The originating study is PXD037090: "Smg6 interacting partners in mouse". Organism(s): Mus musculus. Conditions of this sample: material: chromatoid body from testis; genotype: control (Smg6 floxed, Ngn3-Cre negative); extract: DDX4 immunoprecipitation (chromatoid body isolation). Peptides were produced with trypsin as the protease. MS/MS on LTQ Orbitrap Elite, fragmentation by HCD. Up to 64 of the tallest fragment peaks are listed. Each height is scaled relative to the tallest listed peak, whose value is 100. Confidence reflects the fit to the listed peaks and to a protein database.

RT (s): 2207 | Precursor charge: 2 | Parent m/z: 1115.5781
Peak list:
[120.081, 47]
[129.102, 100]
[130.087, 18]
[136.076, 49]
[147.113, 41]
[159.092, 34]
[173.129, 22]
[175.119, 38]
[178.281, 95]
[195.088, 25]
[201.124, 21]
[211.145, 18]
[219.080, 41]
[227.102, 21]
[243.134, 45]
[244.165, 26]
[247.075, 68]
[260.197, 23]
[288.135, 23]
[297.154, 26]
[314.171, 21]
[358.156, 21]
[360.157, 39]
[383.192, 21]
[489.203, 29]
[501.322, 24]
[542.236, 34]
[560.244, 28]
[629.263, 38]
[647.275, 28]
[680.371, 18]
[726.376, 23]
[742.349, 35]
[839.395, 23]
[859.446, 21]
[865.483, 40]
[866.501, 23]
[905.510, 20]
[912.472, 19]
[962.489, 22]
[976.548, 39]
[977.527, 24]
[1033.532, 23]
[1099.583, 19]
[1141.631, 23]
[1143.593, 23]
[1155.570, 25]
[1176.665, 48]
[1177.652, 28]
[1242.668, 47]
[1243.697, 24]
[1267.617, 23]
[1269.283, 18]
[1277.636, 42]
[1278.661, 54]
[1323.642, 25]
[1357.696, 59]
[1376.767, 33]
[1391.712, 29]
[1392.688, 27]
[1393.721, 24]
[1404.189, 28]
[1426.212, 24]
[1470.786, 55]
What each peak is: 147.113 is y1 +K; 260.197 is y2 +I; 680.371 is y5 +YWA; 865.483 is y7 +GK; 1141.631 is y9 +YL; 1242.668 is y10 +T; 1357.696 is y11 +D; 1470.786 is y12 +L; 247.075 is b2 +DM; 360.157 is b3 +L; 489.203 is b4 +E; 560.244 is b5 +A; 647.275 is b6 +S; 129.102 is y1-H2O; 130.087 is y1-NH3; 542.236 is b5-H2O; 629.263 is b6-H2O; 742.349 is b7-H2O; 1033.532 is b18-H2O++; 219.080 is a2; 314.171 is int. LEA; 136.076 is imm(Y); 159.092 is imm(W)
Candidate: DMLEASILDTYLGKYWAIK
How sure: 99%
Also possible: n/a
PTMs: none | Precursor error: +1.1 ppm | Bonds covered: 13 of 18 | Order taken from the database: D1-M2, Y11-L12, G13-K14, Y15-A17